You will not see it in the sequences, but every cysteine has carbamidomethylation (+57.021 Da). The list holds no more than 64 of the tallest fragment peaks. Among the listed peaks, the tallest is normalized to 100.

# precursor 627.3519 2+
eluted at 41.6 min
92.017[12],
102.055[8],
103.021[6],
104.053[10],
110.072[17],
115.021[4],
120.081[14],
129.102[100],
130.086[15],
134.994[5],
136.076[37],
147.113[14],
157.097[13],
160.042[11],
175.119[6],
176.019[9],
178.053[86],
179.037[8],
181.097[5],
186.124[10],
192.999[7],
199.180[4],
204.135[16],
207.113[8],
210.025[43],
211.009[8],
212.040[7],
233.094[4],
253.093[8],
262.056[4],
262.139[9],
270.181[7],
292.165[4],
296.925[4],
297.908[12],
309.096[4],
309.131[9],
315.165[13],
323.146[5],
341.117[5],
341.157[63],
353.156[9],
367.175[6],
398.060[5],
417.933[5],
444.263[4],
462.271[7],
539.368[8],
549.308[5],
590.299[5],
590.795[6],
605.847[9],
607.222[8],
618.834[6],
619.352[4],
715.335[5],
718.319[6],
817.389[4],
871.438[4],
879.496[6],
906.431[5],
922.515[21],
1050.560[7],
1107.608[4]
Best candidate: [Carbamyl]-LLLRGPNDQGK (fairly high, 90%)
Theoretical neutral mass: 1252.6888 Da; Mass error: +0.4 ppm; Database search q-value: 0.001; Residues the ladder does not order: G5-D8
Fragment ions:
147.11  y1 +K
204.14  y2 +G
715.34  y7
871.44  y8 +R
549.31  y10^2+ +LL
157.10  b1 +[Carbamyl]-L
270.18  b2 +L
539.37  b4 +LR
922.52  b8
130.09  y1-17
186.12  y2-18
315.17  y3-17
129.10  a1
618.83  precursor-17^2+

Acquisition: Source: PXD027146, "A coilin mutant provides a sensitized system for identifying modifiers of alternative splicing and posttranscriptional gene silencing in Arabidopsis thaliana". Derived from Arabidopsis thaliana. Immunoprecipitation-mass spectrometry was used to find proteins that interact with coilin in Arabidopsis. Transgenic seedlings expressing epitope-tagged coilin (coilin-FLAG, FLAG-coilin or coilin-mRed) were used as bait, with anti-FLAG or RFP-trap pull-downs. Recorded for this sample: strain: Col-0; material: seedlings; time: 2 weeks old. The proteins underwent trypsin digestion. MS instrument: Q Exactive | fragmentation: HCD.